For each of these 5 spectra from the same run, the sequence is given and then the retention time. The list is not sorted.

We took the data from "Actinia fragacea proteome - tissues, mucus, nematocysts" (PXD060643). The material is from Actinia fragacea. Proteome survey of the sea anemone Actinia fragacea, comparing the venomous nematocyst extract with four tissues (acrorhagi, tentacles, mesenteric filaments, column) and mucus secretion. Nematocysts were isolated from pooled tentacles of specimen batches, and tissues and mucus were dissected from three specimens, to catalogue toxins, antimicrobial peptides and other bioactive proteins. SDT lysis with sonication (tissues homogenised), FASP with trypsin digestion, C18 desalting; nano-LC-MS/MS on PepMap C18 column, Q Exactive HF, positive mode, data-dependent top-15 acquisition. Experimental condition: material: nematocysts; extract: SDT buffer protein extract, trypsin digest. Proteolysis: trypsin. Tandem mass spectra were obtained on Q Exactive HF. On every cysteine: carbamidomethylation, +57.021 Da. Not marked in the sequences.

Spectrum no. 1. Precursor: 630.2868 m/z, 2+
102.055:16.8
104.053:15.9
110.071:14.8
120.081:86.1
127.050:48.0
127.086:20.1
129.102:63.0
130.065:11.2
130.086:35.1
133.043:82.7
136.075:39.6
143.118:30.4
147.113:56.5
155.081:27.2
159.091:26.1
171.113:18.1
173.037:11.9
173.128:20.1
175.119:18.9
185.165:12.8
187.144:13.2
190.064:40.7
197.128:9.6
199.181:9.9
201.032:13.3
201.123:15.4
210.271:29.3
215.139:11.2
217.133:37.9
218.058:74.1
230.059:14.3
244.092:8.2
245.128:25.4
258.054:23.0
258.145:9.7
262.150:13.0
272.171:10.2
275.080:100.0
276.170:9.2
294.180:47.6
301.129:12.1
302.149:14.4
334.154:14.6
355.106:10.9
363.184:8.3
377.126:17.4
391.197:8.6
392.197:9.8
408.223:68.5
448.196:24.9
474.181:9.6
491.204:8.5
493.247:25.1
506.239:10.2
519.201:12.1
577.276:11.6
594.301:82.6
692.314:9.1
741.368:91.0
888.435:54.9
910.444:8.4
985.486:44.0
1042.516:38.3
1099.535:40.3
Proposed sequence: CGGPFFWNFK, 99%
Peak labels:
102.055:16.8 "unknown"
104.053:15.9 "unknown"
110.071:14.8 "unknown"
120.081:86.1 "F immonium"
127.050:48.0 "unknown"
127.086:20.1 "internal GP-CO"
129.102:63.0 "y1-H2O"
130.065:11.2 "unknown"
130.086:35.1 "y1-NH3"
133.043:82.7 "a1"
136.075:39.6 "unknown"
143.118:30.4 "unknown"
147.113:56.5 "y1"
155.081:27.2 "internal GP"
159.091:26.1 "W immonium"
171.113:18.1 "unknown"
173.037:11.9 "unknown"
173.128:20.1 "unknown"
175.119:18.9 "unknown"
185.165:12.8 "unknown"
187.144:13.2 "unknown"
190.064:40.7 "a2"
197.128:9.6 "unknown"
199.181:9.9 "unknown"
201.032:13.3 "unknown"
201.123:15.4 "unknown"
210.271:29.3 "unknown"
215.139:11.2 "unknown"
217.133:37.9 "internal PF-CO"
218.058:74.1 "b2"
230.059:14.3 "unknown"
244.092:8.2 "unknown"
245.128:25.4 "internal PF"
258.054:23.0 "unknown"
258.145:9.7 "unknown"
262.150:13.0 "unknown"
272.171:10.2 "unknown"
275.080:100.0 "b3"
276.170:9.2 "y2-H2O"
294.180:47.6 "y2"
301.129:12.1 "internal WN"
302.149:14.4 "internal GPF"
334.154:14.6 "internal FW"
355.106:10.9 "unknown"
363.184:8.3 "unknown"
377.126:17.4 "unknown"
391.197:8.6 "y3-NH3"
392.197:9.8 "internal PFF"
408.223:68.5 "y3"
448.196:24.9 "internal FWN"
474.181:9.6 "unknown"
491.204:8.5 "a5"
493.247:25.1 "y7^2"
506.239:10.2 "unknown"
519.201:12.1 "b5"
577.276:11.6 "y4-NH3"
594.301:82.6 "y4"
692.314:9.1 "internal PFFWN"
741.368:91.0 "y5"
888.435:54.9 "y6"
910.444:8.4 "unknown"
985.486:44.0 "y7"
1042.516:38.3 "y8"
1099.535:40.3 "y9"
Elution time: 69.8 minutes

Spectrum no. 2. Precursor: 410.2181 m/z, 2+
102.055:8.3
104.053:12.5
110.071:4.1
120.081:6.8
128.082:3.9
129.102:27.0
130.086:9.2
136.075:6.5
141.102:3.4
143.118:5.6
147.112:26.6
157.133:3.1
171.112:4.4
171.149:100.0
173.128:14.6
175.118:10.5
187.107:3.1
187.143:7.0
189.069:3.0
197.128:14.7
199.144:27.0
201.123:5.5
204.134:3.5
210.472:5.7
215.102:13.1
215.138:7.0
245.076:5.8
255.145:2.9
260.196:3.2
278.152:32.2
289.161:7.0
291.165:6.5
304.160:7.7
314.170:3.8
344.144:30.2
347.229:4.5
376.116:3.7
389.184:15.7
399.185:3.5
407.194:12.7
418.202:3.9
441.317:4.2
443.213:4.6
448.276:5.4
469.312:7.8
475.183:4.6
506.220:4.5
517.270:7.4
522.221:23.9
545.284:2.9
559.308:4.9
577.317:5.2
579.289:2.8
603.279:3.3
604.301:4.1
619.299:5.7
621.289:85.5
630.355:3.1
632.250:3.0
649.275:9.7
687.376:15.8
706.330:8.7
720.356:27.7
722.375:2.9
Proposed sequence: VVVDEMK, 99%
Peak labels:
102.055:8.3 "E immonium"
104.053:12.5 "M immonium"
110.071:4.1 "unknown"
120.081:6.8 "unknown"
128.082:3.9 "unknown"
129.102:27.0 "y1-H2O"
130.086:9.2 "y1-NH3"
136.075:6.5 "unknown"
141.102:3.4 "unknown"
143.118:5.6 "unknown"
147.112:26.6 "y1"
157.133:3.1 "unknown"
171.112:4.4 "unknown"
171.149:100.0 "a2"
173.128:14.6 "unknown"
175.118:10.5 "unknown"
187.107:3.1 "internal VD-CO"
187.143:7.0 "unknown"
189.069:3.0 "unknown"
197.128:14.7 "unknown"
199.144:27.0 "b2"
201.123:5.5 "unknown"
204.134:3.5 "unknown"
210.472:5.7 "unknown"
215.102:13.1 "internal VD"
215.138:7.0 "unknown"
245.076:5.8 "internal DE"
255.145:2.9 "unknown"
260.196:3.2 "unknown"
278.152:32.2 "y2"
289.161:7.0 "unknown"
291.165:6.5 "unknown"
304.160:7.7 "unknown"
314.170:3.8 "internal VVD"
344.144:30.2 "internal VDE"
347.229:4.5 "unknown"
376.116:3.7 "internal DEM"
389.184:15.7 "y3-H2O"
399.185:3.5 "unknown"
407.194:12.7 "y3"
418.202:3.9 "unknown"
441.317:4.2 "unknown"
443.213:4.6 "internal VVDE"
448.276:5.4 "unknown"
469.312:7.8 "unknown"
475.183:4.6 "internal VDEM"
506.220:4.5 "unknown"
517.270:7.4 "unknown"
522.221:23.9 "y4"
545.284:2.9 "unknown"
559.308:4.9 "unknown"
577.317:5.2 "unknown"
579.289:2.8 "unknown"
603.279:3.3 "y5-H2O"
604.301:4.1 "unknown"
619.299:5.7 "unknown"
621.289:85.5 "y5"
630.355:3.1 "unknown"
632.250:3.0 "unknown"
649.275:9.7 "unknown"
687.376:15.8 "unknown"
706.330:8.7 "unknown"
720.356:27.7 "y6"
722.375:2.9 "unknown"
Elution time: 20.3 minutes

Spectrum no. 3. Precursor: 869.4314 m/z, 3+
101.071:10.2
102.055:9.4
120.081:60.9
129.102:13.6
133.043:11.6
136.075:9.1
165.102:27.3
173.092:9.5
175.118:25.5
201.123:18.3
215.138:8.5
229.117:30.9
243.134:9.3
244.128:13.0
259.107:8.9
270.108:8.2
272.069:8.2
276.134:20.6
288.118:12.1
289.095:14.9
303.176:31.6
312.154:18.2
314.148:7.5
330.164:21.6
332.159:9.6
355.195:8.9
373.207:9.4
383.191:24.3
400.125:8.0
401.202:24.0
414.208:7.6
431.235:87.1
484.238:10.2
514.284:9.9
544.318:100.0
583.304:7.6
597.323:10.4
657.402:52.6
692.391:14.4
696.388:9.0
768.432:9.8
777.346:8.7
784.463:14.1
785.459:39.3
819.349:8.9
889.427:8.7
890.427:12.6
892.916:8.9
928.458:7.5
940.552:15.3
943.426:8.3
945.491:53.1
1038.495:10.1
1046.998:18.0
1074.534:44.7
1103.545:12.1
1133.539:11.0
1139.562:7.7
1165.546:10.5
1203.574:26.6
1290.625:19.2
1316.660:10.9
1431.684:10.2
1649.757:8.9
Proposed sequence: LDTALTVDKSMDLEECQIIQQR, 99%
Peak labels:
101.071:10.2 "Q immonium"
102.055:9.4 "E immonium"
120.081:60.9 "unknown"
129.102:13.6 "unknown"
133.043:11.6 "C(cam) immonium"
136.075:9.1 "unknown"
165.102:27.3 "unknown"
173.092:9.5 "internal TA"
175.118:25.5 "y1"
201.123:18.3 "a2"
215.138:8.5 "internal LT"
229.117:30.9 "b2"
243.134:9.3 "internal LE"
244.128:13.0 "internal DK"
259.107:8.9 "unknown"
270.108:8.2 "internal DTA-H2O"
272.069:8.2 "unknown"
276.134:20.6 "unknown"
288.118:12.1 "internal DTA"
289.095:14.9 "internal CQ"
303.176:31.6 "y2"
312.154:18.2 "b3-H2O"
314.148:7.5 "unknown"
330.164:21.6 "b3"
332.159:9.6 "unknown"
355.195:8.9 "unknown"
373.207:9.4 "a4"
383.191:24.3 "b4-H2O"
400.125:8.0 "unknown"
401.202:24.0 "b4"
414.208:7.6 "y3-NH3"
431.235:87.1 "y3"
484.238:10.2 "unknown"
514.284:9.9 "b5"
544.318:100.0 "y4"
583.304:7.6 "unknown"
597.323:10.4 "b6-H2O"
657.402:52.6 "y5"
692.391:14.4 "unknown"
696.388:9.0 "b7-H2O"
768.432:9.8 "y6-NH3"
777.346:8.7 "unknown"
784.463:14.1 "unknown"
785.459:39.3 "y6"
819.349:8.9 "unknown"
889.427:8.7 "y14^2"
890.427:12.6 "unknown"
892.916:8.9 "unknown"
928.458:7.5 "y7-NH3"
940.552:15.3 "unknown"
943.426:8.3 "unknown"
945.491:53.1 "y7"
1038.495:10.1 "y17-NH3^2"
1046.998:18.0 "y17^2"
1074.534:44.7 "y8"
1103.545:12.1 "y18^2"
1133.539:11.0 "unknown"
1139.562:7.7 "unknown"
1165.546:10.5 "unknown"
1203.574:26.6 "y9"
1290.625:19.2 "b12"
1316.660:10.9 "y10"
1431.684:10.2 "y11"
1649.757:8.9 "y13"
Elution time: 60.5 minutes

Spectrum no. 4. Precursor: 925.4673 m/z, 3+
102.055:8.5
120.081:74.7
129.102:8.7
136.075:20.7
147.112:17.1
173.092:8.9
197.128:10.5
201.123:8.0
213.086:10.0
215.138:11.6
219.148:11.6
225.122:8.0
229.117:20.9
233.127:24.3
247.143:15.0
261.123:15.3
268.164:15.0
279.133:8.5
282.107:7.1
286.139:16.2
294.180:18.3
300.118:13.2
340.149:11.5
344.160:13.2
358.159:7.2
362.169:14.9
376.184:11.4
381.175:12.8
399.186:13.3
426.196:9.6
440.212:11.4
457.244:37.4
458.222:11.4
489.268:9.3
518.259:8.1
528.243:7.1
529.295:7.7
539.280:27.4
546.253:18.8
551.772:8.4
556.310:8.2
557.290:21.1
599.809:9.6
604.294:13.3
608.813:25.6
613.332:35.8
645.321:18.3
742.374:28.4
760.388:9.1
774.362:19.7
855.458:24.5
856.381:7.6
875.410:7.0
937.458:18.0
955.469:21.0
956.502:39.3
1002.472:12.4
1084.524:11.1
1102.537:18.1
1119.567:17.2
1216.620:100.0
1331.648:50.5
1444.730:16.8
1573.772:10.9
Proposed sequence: ATIGDVPDSVFVEIDPYTLEGVYFK, 99%
Peak labels:
102.055:8.5 "E immonium"
120.081:74.7 "F immonium"
129.102:8.7 "y1-H2O"
136.075:20.7 "Y immonium"
147.112:17.1 "y1"
173.092:8.9 "b2"
197.128:10.5 "internal VP"
201.123:8.0 "internal VE-CO"
213.086:10.0 "internal PD"
215.138:11.6 "internal TI"
219.148:11.6 "internal VF-CO"
225.122:8.0 "unknown"
229.117:20.9 "internal VE"
233.127:24.3 "internal PY-CO"
247.143:15.0 "internal VF"
261.123:15.3 "internal PY"
268.164:15.0 "b3-H2O"
279.133:8.5 "unknown"
282.107:7.1 "internal PDS-H2O"
286.139:16.2 "internal IGD"
294.180:18.3 "y2"
300.118:13.2 "internal PDS"
340.149:11.5 "internal EID-H2O"
344.160:13.2 "internal PYT-H2O"
358.159:7.2 "internal EID"
362.169:14.9 "internal PYT"
376.184:11.4 "internal FVE"
381.175:12.8 "unknown"
399.186:13.3 "internal VPDS"
426.196:9.6 "unknown"
440.212:11.4 "b5-H2O"
457.244:37.4 "y3"
458.222:11.4 "b5"
489.268:9.3 "internal FVEI"
518.259:8.1 "unknown"
528.243:7.1 "unknown"
529.295:7.7 "a6"
539.280:27.4 "b6-H2O"
546.253:18.8 "internal PDSVF"
551.772:8.4 "y9-NH3^2"
556.310:8.2 "y4"
557.290:21.1 "b6"
599.809:9.6 "y10-H2O^2"
604.294:13.3 "internal PYTLE"
608.813:25.6 "y10^2"
613.332:35.8 "y5"
645.321:18.3 "internal PDSVFV"
742.374:28.4 "y6"
760.388:9.1 "unknown"
774.362:19.7 "unknown"
855.458:24.5 "y7"
856.381:7.6 "unknown"
875.410:7.0 "unknown"
937.458:18.0 "b10-H2O"
955.469:21.0 "b10"
956.502:39.3 "y8"
1002.472:12.4 "unknown"
1084.524:11.1 "b11-H2O"
1102.537:18.1 "b11"
1119.567:17.2 "y9"
1216.620:100.0 "y10"
1331.648:50.5 "y11"
1444.730:16.8 "y12"
1573.772:10.9 "y13"
Elution time: 77.0 minutes

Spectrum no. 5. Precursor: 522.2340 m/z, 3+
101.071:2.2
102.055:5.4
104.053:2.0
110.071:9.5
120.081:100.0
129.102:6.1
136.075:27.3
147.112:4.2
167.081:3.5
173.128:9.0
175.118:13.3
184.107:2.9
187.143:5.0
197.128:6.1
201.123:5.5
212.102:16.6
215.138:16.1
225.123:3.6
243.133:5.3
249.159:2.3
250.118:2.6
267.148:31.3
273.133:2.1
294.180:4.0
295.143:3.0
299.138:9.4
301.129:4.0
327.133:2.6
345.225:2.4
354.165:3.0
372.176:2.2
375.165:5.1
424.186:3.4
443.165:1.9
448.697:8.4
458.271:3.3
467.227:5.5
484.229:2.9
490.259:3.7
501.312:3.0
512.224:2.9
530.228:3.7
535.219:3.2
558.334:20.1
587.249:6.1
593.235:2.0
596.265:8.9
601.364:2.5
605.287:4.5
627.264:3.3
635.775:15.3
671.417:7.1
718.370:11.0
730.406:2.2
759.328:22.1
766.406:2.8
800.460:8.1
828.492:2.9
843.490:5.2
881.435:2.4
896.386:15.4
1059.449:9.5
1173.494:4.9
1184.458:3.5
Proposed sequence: FFPNYHYEYER, 99%
Peak labels:
101.071:2.2 "unknown"
102.055:5.4 "E immonium"
104.053:2.0 "unknown"
110.071:9.5 "H immonium"
120.081:100.0 "F immonium"
129.102:6.1 "unknown"
136.075:27.3 "Y immonium"
147.112:4.2 "unknown"
167.081:3.5 "unknown"
173.128:9.0 "unknown"
175.118:13.3 "y1"
184.107:2.9 "internal PN-CO"
187.143:5.0 "unknown"
197.128:6.1 "unknown"
201.123:5.5 "unknown"
212.102:16.6 "internal PN"
215.138:16.1 "unknown"
225.123:3.6 "unknown"
243.133:5.3 "unknown"
249.159:2.3 "unknown"
250.118:2.6 "unknown"
267.148:31.3 "a2"
273.133:2.1 "internal YH-CO"
294.180:4.0 "unknown"
295.143:3.0 "b2"
299.138:9.4 "unknown"
301.129:4.0 "internal YH"
327.133:2.6 "unknown"
345.225:2.4 "unknown"
354.165:3.0 "unknown"
372.176:2.2 "unknown"
375.165:5.1 "internal PNY"
424.186:3.4 "y9^3"
443.165:1.9 "unknown"
448.697:8.4 "y6^2"
458.271:3.3 "unknown"
467.227:5.5 "y3"
484.229:2.9 "unknown"
490.259:3.7 "unknown"
501.312:3.0 "unknown"
512.224:2.9 "internal PNYH"
530.228:3.7 "y7^2"
535.219:3.2 "unknown"
558.334:20.1 "unknown"
587.249:6.1 "y8^2"
593.235:2.0 "internal YHYE"
596.265:8.9 "y4"
601.364:2.5 "unknown"
605.287:4.5 "unknown"
627.264:3.3 "y9-NH3^2"
635.775:15.3 "y9^2"
671.417:7.1 "unknown"
718.370:11.0 "unknown"
730.406:2.2 "unknown"
759.328:22.1 "y5"
766.406:2.8 "unknown"
800.460:8.1 "unknown"
828.492:2.9 "unknown"
843.490:5.2 "unknown"
881.435:2.4 "unknown"
896.386:15.4 "y6"
1059.449:9.5 "y7"
1173.494:4.9 "y8"
1184.458:3.5 "unknown"
Elution time: 42.2 minutes